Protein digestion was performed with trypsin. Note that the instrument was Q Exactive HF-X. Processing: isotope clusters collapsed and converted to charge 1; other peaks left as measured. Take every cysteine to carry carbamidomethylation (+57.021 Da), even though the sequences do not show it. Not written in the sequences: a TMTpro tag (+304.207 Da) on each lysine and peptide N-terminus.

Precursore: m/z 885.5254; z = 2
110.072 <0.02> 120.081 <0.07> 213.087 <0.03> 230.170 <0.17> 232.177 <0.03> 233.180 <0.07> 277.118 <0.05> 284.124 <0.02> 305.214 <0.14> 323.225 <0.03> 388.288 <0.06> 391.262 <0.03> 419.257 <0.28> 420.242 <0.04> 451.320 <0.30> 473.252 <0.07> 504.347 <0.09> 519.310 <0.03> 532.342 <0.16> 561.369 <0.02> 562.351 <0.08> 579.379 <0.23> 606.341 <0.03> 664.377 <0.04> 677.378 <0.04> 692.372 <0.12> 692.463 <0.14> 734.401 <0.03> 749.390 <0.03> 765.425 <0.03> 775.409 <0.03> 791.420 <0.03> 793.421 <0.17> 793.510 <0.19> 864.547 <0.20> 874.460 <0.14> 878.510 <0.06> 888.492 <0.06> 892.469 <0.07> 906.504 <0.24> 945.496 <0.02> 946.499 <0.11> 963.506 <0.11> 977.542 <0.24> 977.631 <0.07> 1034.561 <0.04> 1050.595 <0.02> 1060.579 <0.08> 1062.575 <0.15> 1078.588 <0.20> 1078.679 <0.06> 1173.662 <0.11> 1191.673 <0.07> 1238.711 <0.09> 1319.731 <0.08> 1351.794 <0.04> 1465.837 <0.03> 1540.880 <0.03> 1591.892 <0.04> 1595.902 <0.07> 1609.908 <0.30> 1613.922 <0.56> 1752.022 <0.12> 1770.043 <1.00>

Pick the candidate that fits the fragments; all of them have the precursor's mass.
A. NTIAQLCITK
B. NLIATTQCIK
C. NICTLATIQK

Candidate C. b and y ions that find a matching peak: 4 for A, 6 for B and 18 for C.

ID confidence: 99%
Fragment annotation: y(1) 451.32, y(2) 579.38, y(3) 692.46, y(4) 793.51, y(5) 864.55, y(6) 977.63, y(7) 1078.68, y(8) 1238.71, y(9) 1351.79, b(1) 419.26, b(2) 532.34, b(3) 692.37, b(4) 793.42, b(5) 906.50, b(6) 977.54, b(7) 1078.59, b(8) 1191.67, b(9) 1319.73, y(2)-H2O 561.37, y(2)-NH3 562.35, b(4)-H2O 775.41, b(5)-H2O 888.49, b(7)-H2O 1060.58, b(8)-H2O 1173.66, a(1) 391.26, a(2) 504.35, a(3) 664.38, a(4) 765.43, a(5) 878.51, a(7) 1050.60, p 1770.04, tag ion 305.21